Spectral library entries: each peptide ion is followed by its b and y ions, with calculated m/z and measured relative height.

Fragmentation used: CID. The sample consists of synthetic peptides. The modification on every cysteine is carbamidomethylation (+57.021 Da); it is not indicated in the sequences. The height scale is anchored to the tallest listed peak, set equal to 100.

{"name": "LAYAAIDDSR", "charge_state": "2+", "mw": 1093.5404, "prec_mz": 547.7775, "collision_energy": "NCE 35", "ms2": [
  {"mz": 175.12, "intensity": 1.0, "ann": "y1"},
  {"mz": 185.13, "intensity": 9.0, "ann": "b2"},
  {"mz": 262.15, "intensity": 7.0, "ann": "y2"},
  {"mz": 303.15, "intensity": 12.0, "ann": "y5^2"},
  {"mz": 348.19, "intensity": 25.0, "ann": "b3"},
  {"mz": 374.19, "intensity": 4.0, "ann": "y7^2"},
  {"mz": 377.18, "intensity": 21.0, "ann": "y3"},
  {"mz": 419.23, "intensity": 31.0, "ann": "b4"},
  {"mz": 455.72, "intensity": 92.0, "ann": "y8^2"},
  {"mz": 490.27, "intensity": 55.0, "ann": "b5"},
  {"mz": 491.24, "intensity": 13.0, "ann": "y9^2"},
  {"mz": 492.20, "intensity": 71.0, "ann": "y4"},
  {"mz": 603.35, "intensity": 36.0, "ann": "b6"},
  {"mz": 605.29, "intensity": 90.0, "ann": "y5"},
  {"mz": 676.33, "intensity": 100.0, "ann": "y6"},
  {"mz": 718.38, "intensity": 10.0, "ann": "b7"},
  {"mz": 747.36, "intensity": 57.0, "ann": "y7"},
  {"mz": 833.40, "intensity": 5.0, "ann": "b8"},
  {"mz": 910.43, "intensity": 57.0, "ann": "y8"},
  {"mz": 920.44, "intensity": 2.0, "ann": "b9"},
  {"mz": 981.46, "intensity": 5.0, "ann": "y9"}
]}

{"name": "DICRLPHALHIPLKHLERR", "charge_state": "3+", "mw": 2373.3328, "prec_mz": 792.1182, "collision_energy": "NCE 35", "ms2": [
  {"mz": 331.22, "intensity": 15.9, "ann": "y2"},
  {"mz": 355.71, "intensity": 4.5, "ann": "y5^2"},
  {"mz": 419.75, "intensity": 4.5, "ann": "y6^2"},
  {"mz": 446.73, "intensity": 13.6, "ann": "b7^2"},
  {"mz": 460.26, "intensity": 2.3, "ann": "y3"},
  {"mz": 482.25, "intensity": 25.0, "ann": "b8^2"},
  {"mz": 524.82, "intensity": 43.2, "ann": "y8^2"},
  {"mz": 538.79, "intensity": 22.7, "ann": "b9^2"},
  {"mz": 545.25, "intensity": 13.6, "ann": "b4"},
  {"mz": 573.35, "intensity": 6.8, "ann": "y4"},
  {"mz": 581.36, "intensity": 13.6, "ann": "y9^2"},
  {"mz": 607.32, "intensity": 77.3, "ann": "b10^2"},
  {"mz": 649.89, "intensity": 36.4, "ann": "y10^2"},
  {"mz": 658.33, "intensity": 11.4, "ann": "b5"},
  {"mz": 663.86, "intensity": 38.7, "ann": "b11^2"},
  {"mz": 706.44, "intensity": 9.1, "ann": "y11^2"},
  {"mz": 710.41, "intensity": 20.5, "ann": "y5"},
  {"mz": 712.39, "intensity": 4.5, "ann": "b12^2"},
  {"mz": 741.95, "intensity": 22.7, "ann": "y12^2"},
  {"mz": 768.93, "intensity": 9.1, "ann": "b13^2"},
  {"mz": 810.48, "intensity": 6.8, "ann": "y13^2"},
  {"mz": 832.97, "intensity": 9.1, "ann": "b14^2"},
  {"mz": 838.50, "intensity": 4.5, "ann": "y6"},
  {"mz": 859.01, "intensity": 72.8, "ann": "y14^2"},
  {"mz": 892.45, "intensity": 47.7, "ann": "b7"},
  {"mz": 901.50, "intensity": 2.3, "ann": "b15^2"},
  {"mz": 915.55, "intensity": 38.7, "ann": "y15^2"},
  {"mz": 951.58, "intensity": 4.5, "ann": "y7"},
  {"mz": 958.05, "intensity": 9.1, "ann": "b16^2"},
  {"mz": 963.48, "intensity": 15.9, "ann": "b8"},
  {"mz": 1022.57, "intensity": 75.0, "ann": "b17^2"},
  {"mz": 1048.64, "intensity": 50.0, "ann": "y8"},
  {"mz": 1073.62, "intensity": 6.8, "ann": "y17^2"},
  {"mz": 1076.57, "intensity": 40.9, "ann": "b9"},
  {"mz": 1100.62, "intensity": 100.0, "ann": "b18^2"},
  {"mz": 1213.63, "intensity": 9.1, "ann": "b10"},
  {"mz": 1298.78, "intensity": 9.1, "ann": "y10"},
  {"mz": 1326.71, "intensity": 25.0, "ann": "b11"}
]}

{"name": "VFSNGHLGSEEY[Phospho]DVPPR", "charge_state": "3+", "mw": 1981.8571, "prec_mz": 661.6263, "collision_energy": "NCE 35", "ms2": [
  {"mz": 234.65, "intensity": 1.0, "ann": "y4^2"},
  {"mz": 247.14, "intensity": 9.0, "ann": "b2"},
  {"mz": 272.17, "intensity": 2.0, "ann": "y2"},
  {"mz": 334.18, "intensity": 2.0, "ann": "b3"},
  {"mz": 369.22, "intensity": 65.0, "ann": "y3"},
  {"mz": 378.20, "intensity": 1.0, "ann": "b7^2"},
  {"mz": 448.22, "intensity": 4.0, "ann": "b4"},
  {"mz": 468.29, "intensity": 16.0, "ann": "y4"},
  {"mz": 478.20, "intensity": 8.0, "ann": "y7^2"},
  {"mz": 514.74, "intensity": 4.0, "ann": "b10^2"},
  {"mz": 542.72, "intensity": 2.0, "ann": "y8^2"},
  {"mz": 579.26, "intensity": 9.0, "ann": "b11^2"},
  {"mz": 583.32, "intensity": 15.0, "ann": "y5"},
  {"mz": 586.24, "intensity": 7.0, "ann": "y9^2"},
  {"mz": 614.75, "intensity": 5.0, "ann": "y10^2"},
  {"mz": 642.30, "intensity": 11.0, "ann": "b6"},
  {"mz": 671.29, "intensity": 2.0, "ann": "y11^2"},
  {"mz": 700.78, "intensity": 5.0, "ann": "b12^2"},
  {"mz": 739.82, "intensity": 4.0, "ann": "y12^2"},
  {"mz": 755.38, "intensity": 4.0, "ann": "b7"},
  {"mz": 758.29, "intensity": 33.0, "ann": "b13^2"},
  {"mz": 768.33, "intensity": 8.0, "ann": "y13^2"},
  {"mz": 807.83, "intensity": 15.0, "ann": "b14^2"},
  {"mz": 812.40, "intensity": 2.0, "ann": "b8"},
  {"mz": 825.35, "intensity": 11.0, "ann": "y14^2"},
  {"mz": 826.35, "intensity": 10.0, "ann": "y6"},
  {"mz": 856.35, "intensity": 2.0, "ann": "b15^2"},
  {"mz": 868.87, "intensity": 100.0, "ann": "y15^2"},
  {"mz": 899.44, "intensity": 2.0, "ann": "b9"},
  {"mz": 942.40, "intensity": 20.0, "ann": "y16^2"},
  {"mz": 955.39, "intensity": 3.0, "ann": "y7"},
  {"mz": 1028.48, "intensity": 3.0, "ann": "b10"},
  {"mz": 1157.52, "intensity": 2.0, "ann": "b11"},
  {"mz": 1228.49, "intensity": 1.0, "ann": "y10"}
]}

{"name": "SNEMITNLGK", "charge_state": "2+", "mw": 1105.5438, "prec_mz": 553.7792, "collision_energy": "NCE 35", "ms2": [
  {"mz": 202.08, "intensity": 23.0, "ann": "b2"},
  {"mz": 204.13, "intensity": 12.0, "ann": "y2"},
  {"mz": 317.22, "intensity": 10.0, "ann": "y3"},
  {"mz": 331.12, "intensity": 26.0, "ann": "b3"},
  {"mz": 431.26, "intensity": 20.0, "ann": "y4"},
  {"mz": 453.24, "intensity": 5.0, "ann": "y8^2"},
  {"mz": 462.17, "intensity": 25.0, "ann": "b4"},
  {"mz": 510.26, "intensity": 7.0, "ann": "y9^2"},
  {"mz": 532.31, "intensity": 100.0, "ann": "y5"},
  {"mz": 575.25, "intensity": 31.0, "ann": "b5"},
  {"mz": 645.39, "intensity": 68.0, "ann": "y6"},
  {"mz": 676.30, "intensity": 10.0, "ann": "b6"},
  {"mz": 776.43, "intensity": 55.0, "ann": "y7"},
  {"mz": 790.34, "intensity": 3.0, "ann": "b7"},
  {"mz": 903.42, "intensity": 13.0, "ann": "b8"},
  {"mz": 905.48, "intensity": 48.0, "ann": "y8"},
  {"mz": 960.45, "intensity": 5.0, "ann": "b9"}
]}

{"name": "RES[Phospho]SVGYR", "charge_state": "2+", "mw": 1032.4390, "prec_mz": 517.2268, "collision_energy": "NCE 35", "ms2": [
  {"mz": 175.12, "intensity": 55.0, "ann": "y1"},
  {"mz": 270.59, "intensity": 2.0, "ann": "b4^2"},
  {"mz": 286.15, "intensity": 47.0, "ann": "b2"},
  {"mz": 291.16, "intensity": 2.0, "ann": "y5^2"},
  {"mz": 320.13, "intensity": 3.0, "ann": "b5^2"},
  {"mz": 338.18, "intensity": 21.0, "ann": "y2"},
  {"mz": 348.64, "intensity": 6.0, "ann": "b6^2"},
  {"mz": 374.65, "intensity": 16.0, "ann": "y6^2"},
  {"mz": 395.20, "intensity": 66.0, "ann": "y3"},
  {"mz": 430.17, "intensity": 18.0, "ann": "b7^2"},
  {"mz": 439.18, "intensity": 16.0, "ann": "y7^2"},
  {"mz": 453.15, "intensity": 45.0, "ann": "b3"},
  {"mz": 494.27, "intensity": 44.0, "ann": "y4"},
  {"mz": 540.18, "intensity": 6.0, "ann": "b4"},
  {"mz": 581.30, "intensity": 100.0, "ann": "y5"},
  {"mz": 639.25, "intensity": 23.0, "ann": "b5"},
  {"mz": 696.27, "intensity": 16.0, "ann": "b6"},
  {"mz": 748.30, "intensity": 31.0, "ann": "y6"},
  {"mz": 859.33, "intensity": 34.0, "ann": "b7"},
  {"mz": 877.35, "intensity": 10.0, "ann": "y7"}
]}

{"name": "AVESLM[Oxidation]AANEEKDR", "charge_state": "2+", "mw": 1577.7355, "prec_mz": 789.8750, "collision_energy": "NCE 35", "ms2": [
  {"mz": 290.15, "intensity": 8.3, "ann": "y2"},
  {"mz": 418.24, "intensity": 25.0, "ann": "y3"},
  {"mz": 500.27, "intensity": 8.3, "ann": "b5"},
  {"mz": 547.28, "intensity": 33.3, "ann": "y4"},
  {"mz": 640.30, "intensity": 66.7, "ann": "y11^2"},
  {"mz": 647.31, "intensity": 8.3, "ann": "b6"},
  {"mz": 676.33, "intensity": 16.7, "ann": "y5"},
  {"mz": 704.82, "intensity": 58.3, "ann": "y12^2"},
  {"mz": 861.41, "intensity": 66.7, "ann": "y7"},
  {"mz": 932.44, "intensity": 100.0, "ann": "y8"},
  {"mz": 1079.48, "intensity": 75.0, "ann": "y9"},
  {"mz": 1192.56, "intensity": 8.3, "ann": "y10"},
  {"mz": 1279.59, "intensity": 16.7, "ann": "y11"},
  {"mz": 1404.63, "intensity": 33.3, "ann": "b13"}
]}

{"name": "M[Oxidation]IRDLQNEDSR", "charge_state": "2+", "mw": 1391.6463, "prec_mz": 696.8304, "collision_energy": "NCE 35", "ms2": [
  {"mz": 262.15, "intensity": 89.5, "ann": "y2"},
  {"mz": 377.18, "intensity": 5.3, "ann": "y3"},
  {"mz": 532.25, "intensity": 15.8, "ann": "b4"},
  {"mz": 861.41, "intensity": 21.1, "ann": "y7"},
  {"mz": 976.43, "intensity": 5.3, "ann": "y8"},
  {"mz": 1016.48, "intensity": 10.5, "ann": "b8"},
  {"mz": 1131.51, "intensity": 100.0, "ann": "b9"},
  {"mz": 1132.53, "intensity": 52.6, "ann": "y9"}
]}

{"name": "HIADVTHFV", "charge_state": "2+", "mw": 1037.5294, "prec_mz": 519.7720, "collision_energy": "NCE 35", "ms2": [
  {"mz": 251.15, "intensity": 37.0, "ann": "b2"},
  {"mz": 252.13, "intensity": 3.0, "ann": "y4^2"},
  {"mz": 265.15, "intensity": 12.0, "ann": "y2"},
  {"mz": 322.19, "intensity": 2.0, "ann": "b3"},
  {"mz": 387.70, "intensity": 100.0, "ann": "b7^2"},
  {"mz": 402.21, "intensity": 8.0, "ann": "y3"},
  {"mz": 437.21, "intensity": 15.0, "ann": "b4"},
  {"mz": 461.23, "intensity": 96.0, "ann": "b8^2"},
  {"mz": 503.26, "intensity": 4.0, "ann": "y4"},
  {"mz": 536.28, "intensity": 3.0, "ann": "b5"},
  {"mz": 602.33, "intensity": 13.0, "ann": "y5"},
  {"mz": 637.33, "intensity": 12.0, "ann": "b6"},
  {"mz": 717.36, "intensity": 6.0, "ann": "y6"},
  {"mz": 774.39, "intensity": 19.0, "ann": "b7"},
  {"mz": 788.39, "intensity": 80.0, "ann": "y7"},
  {"mz": 901.48, "intensity": 11.0, "ann": "y8"}
]}